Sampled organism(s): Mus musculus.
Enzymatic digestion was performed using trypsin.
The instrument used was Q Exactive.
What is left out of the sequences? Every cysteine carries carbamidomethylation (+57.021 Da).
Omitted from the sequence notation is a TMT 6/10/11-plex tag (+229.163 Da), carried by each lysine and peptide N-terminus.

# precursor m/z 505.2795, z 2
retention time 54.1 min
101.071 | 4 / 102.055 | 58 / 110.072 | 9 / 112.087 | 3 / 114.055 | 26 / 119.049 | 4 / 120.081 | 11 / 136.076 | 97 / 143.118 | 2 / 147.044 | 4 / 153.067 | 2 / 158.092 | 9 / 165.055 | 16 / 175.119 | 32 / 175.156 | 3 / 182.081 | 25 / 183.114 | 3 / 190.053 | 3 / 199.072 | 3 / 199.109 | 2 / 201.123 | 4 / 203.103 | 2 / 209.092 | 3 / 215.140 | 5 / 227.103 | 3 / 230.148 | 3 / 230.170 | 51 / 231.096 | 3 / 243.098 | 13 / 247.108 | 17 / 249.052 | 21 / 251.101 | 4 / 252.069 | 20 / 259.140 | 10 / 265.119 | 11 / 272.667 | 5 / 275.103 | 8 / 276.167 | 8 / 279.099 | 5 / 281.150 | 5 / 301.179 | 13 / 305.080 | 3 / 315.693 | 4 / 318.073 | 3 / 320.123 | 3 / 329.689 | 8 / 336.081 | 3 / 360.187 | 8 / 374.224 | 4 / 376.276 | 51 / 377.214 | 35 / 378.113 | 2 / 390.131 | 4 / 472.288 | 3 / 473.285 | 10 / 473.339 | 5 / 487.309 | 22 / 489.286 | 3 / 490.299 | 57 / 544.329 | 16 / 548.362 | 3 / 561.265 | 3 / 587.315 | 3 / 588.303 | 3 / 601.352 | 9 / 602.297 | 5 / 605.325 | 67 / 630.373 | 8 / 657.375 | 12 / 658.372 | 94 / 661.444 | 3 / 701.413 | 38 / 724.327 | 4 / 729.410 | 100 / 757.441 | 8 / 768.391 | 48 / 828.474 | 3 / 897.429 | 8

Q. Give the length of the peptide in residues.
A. 9 residues long.

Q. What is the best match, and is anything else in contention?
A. GSVAGGAVY
Confidence: 0.99

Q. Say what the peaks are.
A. 136.076 is immonium Y, 182.081 is y1, 230.170 is tag ion, 281.150 is y2, 374.224 is b2, 544.329 is b4, 601.352 is b5, 630.373 is a6, 658.372 is b6, 701.413 is a7, 729.410 is b7, 828.474 is b8

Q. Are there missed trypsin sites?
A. None present.